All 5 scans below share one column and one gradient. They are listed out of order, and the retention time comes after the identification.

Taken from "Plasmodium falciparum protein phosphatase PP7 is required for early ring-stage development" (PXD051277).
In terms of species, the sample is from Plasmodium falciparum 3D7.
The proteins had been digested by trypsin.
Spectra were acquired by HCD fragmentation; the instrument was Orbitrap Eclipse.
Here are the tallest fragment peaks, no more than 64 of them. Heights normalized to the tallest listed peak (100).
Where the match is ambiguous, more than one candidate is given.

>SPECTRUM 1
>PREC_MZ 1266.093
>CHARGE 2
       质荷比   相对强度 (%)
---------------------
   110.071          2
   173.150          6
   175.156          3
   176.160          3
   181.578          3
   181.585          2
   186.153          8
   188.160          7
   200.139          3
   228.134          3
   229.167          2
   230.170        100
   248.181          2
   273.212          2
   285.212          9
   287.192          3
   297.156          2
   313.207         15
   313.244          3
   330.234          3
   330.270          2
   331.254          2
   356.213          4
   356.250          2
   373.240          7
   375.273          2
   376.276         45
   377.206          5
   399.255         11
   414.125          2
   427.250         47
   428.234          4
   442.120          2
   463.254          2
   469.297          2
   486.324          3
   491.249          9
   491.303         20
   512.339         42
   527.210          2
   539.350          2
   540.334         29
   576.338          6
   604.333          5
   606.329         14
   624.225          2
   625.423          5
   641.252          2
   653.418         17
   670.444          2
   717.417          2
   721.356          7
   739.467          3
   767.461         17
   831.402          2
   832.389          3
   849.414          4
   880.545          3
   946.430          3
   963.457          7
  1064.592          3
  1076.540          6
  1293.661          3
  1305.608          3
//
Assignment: [+229.1629]-M[+15.9949]NIINLS[+79.9663]DNDINQDDDK[+229.1629], probability 99%
Annotated peaks: tag ion (230.170), b2-CH4SO (427.250), y1 (376.276), b3-CH4SO (540.334), y2 (491.303), b5-CH4SO (767.461), b4-CH4SO (653.418), y3 (606.329), b2 (491.249), y6 (963.457), y4 (721.356), a3 (576.338), y7 (1076.540), b1 (377.206), b3 (604.333), y5 (849.414), y5-NH3 (832.389), y6-NH3 (946.430), y9 (1305.608), b6-CH4SO (880.545), a2 (463.254), b4 (717.417), y5-H2O (831.402)
Retention time: 97.9 min

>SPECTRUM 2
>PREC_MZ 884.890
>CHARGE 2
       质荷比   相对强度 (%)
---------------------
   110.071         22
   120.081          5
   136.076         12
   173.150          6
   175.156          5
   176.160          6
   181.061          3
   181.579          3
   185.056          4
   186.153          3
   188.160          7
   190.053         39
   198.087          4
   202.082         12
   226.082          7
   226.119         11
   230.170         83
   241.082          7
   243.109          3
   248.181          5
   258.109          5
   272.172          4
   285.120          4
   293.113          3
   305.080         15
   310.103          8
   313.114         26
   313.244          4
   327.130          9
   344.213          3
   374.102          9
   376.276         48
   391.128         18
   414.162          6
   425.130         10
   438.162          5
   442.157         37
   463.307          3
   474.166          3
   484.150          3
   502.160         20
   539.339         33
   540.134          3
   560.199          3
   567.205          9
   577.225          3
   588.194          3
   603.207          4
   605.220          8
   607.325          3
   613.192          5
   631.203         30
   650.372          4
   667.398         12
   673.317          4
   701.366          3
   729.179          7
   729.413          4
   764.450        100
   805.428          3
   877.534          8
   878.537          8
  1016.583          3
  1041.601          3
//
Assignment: [+42.0106]-M[+15.9949]DS[+79.9663]QEYIPQYK[+229.1629], probability 99%
Annotated peaks: y4 (764.450), tag ion (230.170), y1 (376.276), b1 (190.053), y2 (539.339), b5-H3PO4 (631.203), b4-H3PO4 (502.160), b2 (305.080), imm. Y (136.076), y3 (667.398), int(PQ) (226.119), b3-H3PO4 (374.102), y5 M+1 (878.537), y5 (877.534), b2-CH4SO (241.082), b5 (729.179), int(QE) (258.109), y3-NH3 (650.372), int(EY) (293.113), int(DS[+79.9663]QE) (540.134)
Retention time: 99.7 min

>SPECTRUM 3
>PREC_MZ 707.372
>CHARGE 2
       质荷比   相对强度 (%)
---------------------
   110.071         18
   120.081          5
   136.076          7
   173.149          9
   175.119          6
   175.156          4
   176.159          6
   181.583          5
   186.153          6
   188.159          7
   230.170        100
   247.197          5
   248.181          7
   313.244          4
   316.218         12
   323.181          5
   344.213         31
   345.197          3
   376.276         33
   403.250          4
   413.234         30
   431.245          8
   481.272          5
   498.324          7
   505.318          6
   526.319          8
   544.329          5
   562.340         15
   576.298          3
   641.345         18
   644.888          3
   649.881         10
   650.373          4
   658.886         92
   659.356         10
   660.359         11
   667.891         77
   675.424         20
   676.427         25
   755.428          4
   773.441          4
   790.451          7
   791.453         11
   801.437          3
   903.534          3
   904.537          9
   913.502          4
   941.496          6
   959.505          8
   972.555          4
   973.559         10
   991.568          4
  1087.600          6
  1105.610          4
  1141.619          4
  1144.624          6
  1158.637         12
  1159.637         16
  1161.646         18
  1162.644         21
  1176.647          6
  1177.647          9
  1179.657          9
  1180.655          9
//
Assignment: [+229.1629]-NS[+79.9663]IDLGEK[+229.1629], probability 99%
Annotated peaks: tag ion (230.170), y1 (376.276), b1 (344.213), b2-H3PO4 (413.234), y4 (675.424), b4-H3PO4 (641.345), y3 (562.340), a1 (316.218), b3-H3PO4 (526.319), y5 (790.451), y2 (505.318), y3-H2O (544.329), y7-H3PO4 (972.555), y6 (903.534)
Retention time: 69.0 min

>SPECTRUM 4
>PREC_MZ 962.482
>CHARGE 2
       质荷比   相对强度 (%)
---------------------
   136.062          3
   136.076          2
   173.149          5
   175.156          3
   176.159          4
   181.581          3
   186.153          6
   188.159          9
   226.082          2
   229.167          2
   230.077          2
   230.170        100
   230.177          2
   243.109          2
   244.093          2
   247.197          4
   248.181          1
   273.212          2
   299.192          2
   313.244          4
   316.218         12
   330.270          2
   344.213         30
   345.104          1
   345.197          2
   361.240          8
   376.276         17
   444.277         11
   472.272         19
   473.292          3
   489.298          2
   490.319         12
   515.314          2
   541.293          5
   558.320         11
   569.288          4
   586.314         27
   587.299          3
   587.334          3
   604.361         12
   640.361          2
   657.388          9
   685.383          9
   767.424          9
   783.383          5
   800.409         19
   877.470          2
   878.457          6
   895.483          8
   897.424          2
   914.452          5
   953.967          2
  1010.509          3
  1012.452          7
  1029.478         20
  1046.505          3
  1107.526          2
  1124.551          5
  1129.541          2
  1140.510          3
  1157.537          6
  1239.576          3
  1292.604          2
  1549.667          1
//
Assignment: [+229.1629]-NQNVDNDQYNNK[+229.1629], probability 99%
Annotated peaks: tag ion (230.170), b1 (344.213), b3 (586.314), b7 (1029.478), b2 (472.272), b5 (800.409), y1 (376.276), y2 (490.319), a1 (316.218), y3 (604.361), a2 (444.277), a3 (558.320), a4 (657.388), b4 (685.383), y4 (767.424), y5 (895.483), b7-NH3 (1012.452), b8 (1157.537), y5-NH3 (878.457), b6 (914.452), y7 (1124.551), b5-NH3 (783.383), b3-NH3 (569.288), y3-NH3 (587.334), y8 (1239.576), y2-NH3 (473.292), b8-NH3 (1140.510), y6 (1010.509), precursor-NH3^2+ (953.967), imm. Y (136.076), a8 (1129.541), b6-NH3 (897.424), int(QN) (243.109), int(DN) (230.077), int(DQ) (244.093), y7-NH3 (1107.526), int(DND) (345.104)
Retention time: 29.4 min

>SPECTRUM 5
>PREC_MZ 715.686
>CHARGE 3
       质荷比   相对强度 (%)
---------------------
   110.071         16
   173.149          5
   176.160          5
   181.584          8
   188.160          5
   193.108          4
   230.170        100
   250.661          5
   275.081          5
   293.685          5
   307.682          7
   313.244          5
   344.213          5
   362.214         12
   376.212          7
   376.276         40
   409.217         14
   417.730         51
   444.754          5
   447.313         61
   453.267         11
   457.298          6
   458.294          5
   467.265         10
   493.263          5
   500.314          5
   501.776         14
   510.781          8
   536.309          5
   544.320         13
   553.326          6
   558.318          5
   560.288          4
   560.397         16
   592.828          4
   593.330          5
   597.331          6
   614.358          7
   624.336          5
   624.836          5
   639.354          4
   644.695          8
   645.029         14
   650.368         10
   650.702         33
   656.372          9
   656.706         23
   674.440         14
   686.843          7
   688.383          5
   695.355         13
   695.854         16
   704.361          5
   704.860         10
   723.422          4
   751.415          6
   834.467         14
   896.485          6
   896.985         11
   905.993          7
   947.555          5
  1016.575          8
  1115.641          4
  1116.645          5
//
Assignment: [+229.1629]-NRNHT[+79.9663]VS[+79.9663]LC[+57.0215]NIAK[+229.1629], probability 99%
Annotated peaks: tag ion (230.170), y2 (447.313), b5-H3PO4^2+ (417.730), y1 (376.276), imm. H (110.071), y3 (560.397), y4 (674.440), y5 (834.467), b6-H3PO4^2+ (467.265), y7-H3PO4 (1016.575), b4^2+ (376.212), b3 (614.358), b3^2+ (307.682), b3-NH3 (597.331), b4 (751.415), b1 (344.213), b2 (500.314), y8-H3PO4 M+1 (1116.645), y6 (947.555), b2^2+ (250.661), y8-H3PO4 (1115.641), a4 (723.422)
Retention time: 56.7 min